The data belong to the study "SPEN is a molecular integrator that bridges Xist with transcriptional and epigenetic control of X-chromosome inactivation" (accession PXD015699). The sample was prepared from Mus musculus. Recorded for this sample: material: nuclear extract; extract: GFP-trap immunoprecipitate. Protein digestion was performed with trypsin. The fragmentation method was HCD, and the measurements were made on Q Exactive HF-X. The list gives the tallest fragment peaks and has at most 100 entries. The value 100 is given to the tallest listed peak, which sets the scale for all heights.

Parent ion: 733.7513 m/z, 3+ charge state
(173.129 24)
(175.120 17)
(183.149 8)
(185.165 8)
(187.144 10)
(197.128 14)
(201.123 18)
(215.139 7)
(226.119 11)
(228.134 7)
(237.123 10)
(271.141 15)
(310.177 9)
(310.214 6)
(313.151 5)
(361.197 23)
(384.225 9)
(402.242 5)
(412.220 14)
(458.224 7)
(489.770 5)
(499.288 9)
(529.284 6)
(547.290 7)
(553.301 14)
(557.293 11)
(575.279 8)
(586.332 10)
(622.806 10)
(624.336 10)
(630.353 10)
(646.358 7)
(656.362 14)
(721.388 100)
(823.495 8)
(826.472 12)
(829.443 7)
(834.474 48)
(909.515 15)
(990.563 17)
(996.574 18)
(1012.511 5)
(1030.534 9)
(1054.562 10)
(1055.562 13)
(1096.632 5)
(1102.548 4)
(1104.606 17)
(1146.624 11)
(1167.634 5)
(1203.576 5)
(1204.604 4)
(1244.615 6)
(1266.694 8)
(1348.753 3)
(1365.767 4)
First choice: VKDDVVLGLGVNGVLPASGVYK
Posterior probability: 99%
Other contenders: none
Calculated monoisotopic mass: 2198.2311 Da | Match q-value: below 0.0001 | Taxon: Mus musculus | Observed mass: 2198.232 Da
Ions assigned:
y2 +YK 310.177
y5 +SGV 553.301
y6 +A 624.336
y7 +P 721.388
y7++ 361.197
y8 +L 834.474
y10 +GV 990.563
y11 +N 1104.606
b4 458.224
b5 +V 557.293
b6 +V 656.362
b8 +LG 826.472
b10 +LG 996.574
b13 +VNG 1266.694
b14 +V 1365.767
b14-NH3 1348.753
int GLG 228.134
int GVN 271.141
int VLP 310.214
int PASG 313.151
int LGVN 384.225
int PASGV 412.220
int PASGVY 575.279